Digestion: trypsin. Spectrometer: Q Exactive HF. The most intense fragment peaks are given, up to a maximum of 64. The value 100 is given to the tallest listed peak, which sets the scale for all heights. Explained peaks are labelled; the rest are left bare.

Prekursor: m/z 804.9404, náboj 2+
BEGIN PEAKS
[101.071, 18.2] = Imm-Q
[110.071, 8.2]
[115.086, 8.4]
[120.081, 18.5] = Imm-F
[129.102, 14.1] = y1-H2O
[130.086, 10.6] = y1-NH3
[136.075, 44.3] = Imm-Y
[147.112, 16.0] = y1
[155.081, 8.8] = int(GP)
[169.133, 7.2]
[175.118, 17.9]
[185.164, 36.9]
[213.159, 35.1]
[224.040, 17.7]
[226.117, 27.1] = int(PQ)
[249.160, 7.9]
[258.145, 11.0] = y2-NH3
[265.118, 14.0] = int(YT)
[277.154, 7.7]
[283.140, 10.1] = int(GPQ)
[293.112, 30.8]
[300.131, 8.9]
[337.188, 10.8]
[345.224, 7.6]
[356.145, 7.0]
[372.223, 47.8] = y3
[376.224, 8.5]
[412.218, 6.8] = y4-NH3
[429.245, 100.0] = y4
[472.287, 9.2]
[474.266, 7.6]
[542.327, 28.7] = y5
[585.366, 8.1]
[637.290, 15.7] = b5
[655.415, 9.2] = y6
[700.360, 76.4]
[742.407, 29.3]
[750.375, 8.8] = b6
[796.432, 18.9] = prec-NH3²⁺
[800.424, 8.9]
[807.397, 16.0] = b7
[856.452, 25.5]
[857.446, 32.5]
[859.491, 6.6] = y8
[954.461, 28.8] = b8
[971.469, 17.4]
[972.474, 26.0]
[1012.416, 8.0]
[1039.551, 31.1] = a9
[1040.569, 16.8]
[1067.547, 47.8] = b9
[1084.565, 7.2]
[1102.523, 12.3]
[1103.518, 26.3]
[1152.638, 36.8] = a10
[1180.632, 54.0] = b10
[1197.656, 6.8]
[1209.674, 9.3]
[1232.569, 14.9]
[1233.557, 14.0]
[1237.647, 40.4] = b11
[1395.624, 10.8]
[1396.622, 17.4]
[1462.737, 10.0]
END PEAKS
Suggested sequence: RYTSEIGFIIGPQK
Certainty: 0.99
Other possibilities: none
Modifications: none; Chemical formula: C74H117N19O21; Intensity explained: 53%; Cleavages seen: 8 of 13; Neutral mass: 1607.866 Da; Residues whose order the peaks leave open: R1-E5, P12-Q13
Probably co-isolated: VLYEMDGVPEEVAR, 2+, precursor 803.89. Ions: 175.118 -> y1 | 213.159 -> b2 | 345.224 -> y3 | 376.224 -> b3 | 474.266 -> y4 | 700.360 -> y6 | 856.452 -> y8 | 971.469 -> y9